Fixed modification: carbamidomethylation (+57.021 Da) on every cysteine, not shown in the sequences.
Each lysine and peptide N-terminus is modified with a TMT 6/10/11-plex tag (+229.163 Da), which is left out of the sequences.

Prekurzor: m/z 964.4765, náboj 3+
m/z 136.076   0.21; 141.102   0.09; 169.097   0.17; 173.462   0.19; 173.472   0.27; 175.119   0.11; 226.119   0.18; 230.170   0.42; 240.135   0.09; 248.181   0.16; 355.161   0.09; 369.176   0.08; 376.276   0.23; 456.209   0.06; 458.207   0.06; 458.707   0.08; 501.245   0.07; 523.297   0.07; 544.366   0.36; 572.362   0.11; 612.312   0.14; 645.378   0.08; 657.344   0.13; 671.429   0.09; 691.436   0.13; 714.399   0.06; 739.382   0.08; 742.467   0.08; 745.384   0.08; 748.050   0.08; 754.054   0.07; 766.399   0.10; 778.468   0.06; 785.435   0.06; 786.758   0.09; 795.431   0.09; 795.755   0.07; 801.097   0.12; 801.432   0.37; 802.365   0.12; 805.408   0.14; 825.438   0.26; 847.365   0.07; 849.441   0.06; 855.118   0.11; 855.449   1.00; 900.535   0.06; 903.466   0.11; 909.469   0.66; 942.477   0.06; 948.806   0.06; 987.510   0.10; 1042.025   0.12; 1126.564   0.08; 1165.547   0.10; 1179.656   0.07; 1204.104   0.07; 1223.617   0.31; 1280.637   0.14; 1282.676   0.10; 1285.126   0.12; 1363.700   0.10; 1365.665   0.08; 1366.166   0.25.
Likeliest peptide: YYTPAPTQEPQYPPSSPPPNFQR (confidence 90%)
Chemical formula: C131[13C]4H192N31[15N]O39
Monoisotopic mass: 2890.4129 Da
Precursor error: -1.8 ppm
Matched intensity: 33%
Cleavages seen: 8 of 22
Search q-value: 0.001
From protein: Class E vacuolar protein-sorting machinery protein HSE1 (CTHT_0042300, G0SAH4)
Residues: 410-432
Organism: Chaetomium thermophilum
Order not shown by the fragments: Y1-T3, P4-A5, P6-E9, P10-Y12, P14-S15, P17-Q22
Fragment ions:
175.119	y1
855.449	y7
942.477	y8
1126.564	y10
1223.617	y11
612.312	y11++
657.344	b3
825.438	b5
1280.637	b9
355.161	int QEP
369.176	int PPSS
456.209	int PTQE
136.076	Y immonium
230.170	whole tag

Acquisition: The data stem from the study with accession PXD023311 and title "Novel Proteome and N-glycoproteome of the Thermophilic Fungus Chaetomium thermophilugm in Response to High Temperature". This one is from Thermochaetoides thermophila. Conditions of this sample: strain: CGMCC 3.17990; material: mycelium; medium: CCM medium; time: 3 days growth; temperature: 30, 50 and 55 °C mixed in one TMT set; fraction: 1. Cleavage enzyme: trypsin. Which instrument and fragmentation? Q Exactive Plus and HCD.